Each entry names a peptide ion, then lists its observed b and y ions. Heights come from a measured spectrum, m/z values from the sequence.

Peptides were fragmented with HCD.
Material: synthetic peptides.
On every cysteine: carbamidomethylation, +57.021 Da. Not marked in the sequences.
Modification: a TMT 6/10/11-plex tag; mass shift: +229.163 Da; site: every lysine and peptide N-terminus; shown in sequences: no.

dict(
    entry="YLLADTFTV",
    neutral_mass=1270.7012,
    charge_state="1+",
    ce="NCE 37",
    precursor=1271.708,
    moz=np.array([393.234, 506.318, 805.466, 619.402, 690.439, 906.513, 1053.582, 219.134]),
    I=np.array([100, 89, 58, 50, 18, 9, 2, 1]),
    ann=["b1", "b2", "b5", "b3", "b4", "b6", "b7", "y2"]
)

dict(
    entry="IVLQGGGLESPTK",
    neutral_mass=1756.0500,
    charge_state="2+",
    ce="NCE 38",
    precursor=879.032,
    moz=np.array([343.254, 442.323, 574.376, 555.407, 661.408, 376.276, 683.465, 1074.599, 790.451, 854.530, 1096.656, 740.487, 967.614, 1315.742, 797.508, 1017.578, 1183.688, 1202.658, 477.323, 960.556, 903.535, 1414.810]),
    I=np.array([100, 90, 65, 44, 40, 35, 26, 19, 12, 11, 11, 8, 7, 7, 6, 6, 6, 6, 5, 5, 4, 4]),
    ann=["b1", "b2", "y3", "b3", "y4", "y1", "b4", "y9", "y5", "b7", "b9", "b5", "b8", "y11", "b6", "y8", "b10", "y10", "y2", "y7", "y6", "y12"]
)

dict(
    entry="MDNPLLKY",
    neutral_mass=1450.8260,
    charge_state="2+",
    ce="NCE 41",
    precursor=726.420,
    moz=np.array([476.238, 590.281, 800.417, 862.560, 539.339, 687.333, 652.423, 913.501, 361.211, 976.603, 765.507, 635.883, 1091.630]),
    I=np.array([100, 73, 56, 40, 38, 38, 29, 28, 22, 17, 11, 9, 6]),
    ann=["b2", "b3", "b5", "y5", "y2", "b4", "y3", "b6", "b1", "y6", "y4", "b7^2", "y7"]
)

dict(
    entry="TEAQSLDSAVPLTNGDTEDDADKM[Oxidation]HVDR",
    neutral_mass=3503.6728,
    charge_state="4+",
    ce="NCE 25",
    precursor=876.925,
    moz=np.array([1137.529, 758.688, 1231.637, 1132.568, 659.356, 746.388, 1032.460, 924.915, 859.472, 175.119, 838.891, 974.499, 981.937, 1187.063, 791.711, 1030.567, 1089.003, 1061.531, 460.260, 515.787, 608.819, 666.332, 896.404, 1216.631, 1222.582, 1323.611]),
    I=np.array([100, 34, 23, 22, 16, 14, 10, 8, 7, 5, 5, 5, 5, 5, 4, 4, 4, 3, 1, 1, 1, 1, 1, 1, 1, 1]),
    ann=["y18^2", "y18^3", "b10", "b9", "b4", "b5", "y16^2", "y14^2", "b6", "y1", "y12^2", "b7", "y15^2", "y19^2", "y19^3", "y6", "y17^2", "b8", "b2", "y6^2", "y8^2", "y9^2", "y13^2", "y8", "y20^2", "y22^2"]
)

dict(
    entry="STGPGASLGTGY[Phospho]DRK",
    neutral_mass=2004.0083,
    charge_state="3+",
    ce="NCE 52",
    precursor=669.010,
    moz=np.array([475.271, 629.346, 317.202, 376.276, 418.250, 700.383, 532.377, 787.415, 266.692, 572.324, 947.455, 553.266, 609.808, 900.499, 1105.524]),
    I=np.array([100, 76, 69, 66, 40, 30, 21, 20, 13, 9, 4, 3, 3, 3, 3]),
    ann=["b3", "b5", "b1", "y1", "b2", "b6", "y2", "b7", "y2^2", "b4", "y5", "y7^2", "y8^2", "b8", "y7"]
)

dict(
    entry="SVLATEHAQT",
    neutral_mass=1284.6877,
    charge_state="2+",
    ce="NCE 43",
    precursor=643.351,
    moz=np.array([830.482, 600.392, 529.355, 416.271, 701.440, 317.202, 484.274, 456.220, 120.066, 248.124, 519.793, 967.541]),
    I=np.array([100, 91, 90, 78, 65, 42, 32, 6, 5, 4, 4, 1]),
    ann=["b6", "b4", "b3", "b2", "b5", "b1", "b7^2", "y4", "y1", "y2", "b8^2", "b7"]
)

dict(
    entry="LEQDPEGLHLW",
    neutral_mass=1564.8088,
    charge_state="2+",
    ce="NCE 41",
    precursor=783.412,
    moz=np.array([715.382, 998.499, 1111.583, 472.297, 941.478, 600.355, 343.254, 205.097, 455.240, 318.181, 812.435, 851.441]),
    I=np.array([100, 47, 16, 15, 13, 12, 9, 4, 3, 2, 2, 1]),
    ann=["b4", "b7", "b8", "b2", "b6", "b3", "b1", "y1", "y3", "y2", "b5", "y7"]
)

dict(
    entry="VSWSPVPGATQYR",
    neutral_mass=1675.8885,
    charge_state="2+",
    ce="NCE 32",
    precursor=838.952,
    moz=np.array([329.239, 988.521, 1348.664, 885.503, 689.382, 792.400, 1075.553, 416.271, 602.350, 175.119, 1261.632, 1110.615, 695.347, 786.435, 1211.662, 1339.721, 338.182, 466.241, 891.468, 567.289, 638.326, 1039.577]),
    I=np.array([100, 97, 87, 81, 77, 72, 63, 62, 45, 34, 31, 8, 6, 6, 6, 6, 5, 5, 5, 4, 4, 4]),
    ann=["b1", "y9", "y12", "b6", "b4", "y7", "y10", "b2", "b3", "y1", "y11", "b9", "y6", "b5", "b10", "b11", "y2", "y3", "y8", "y4", "y5", "b8"]
)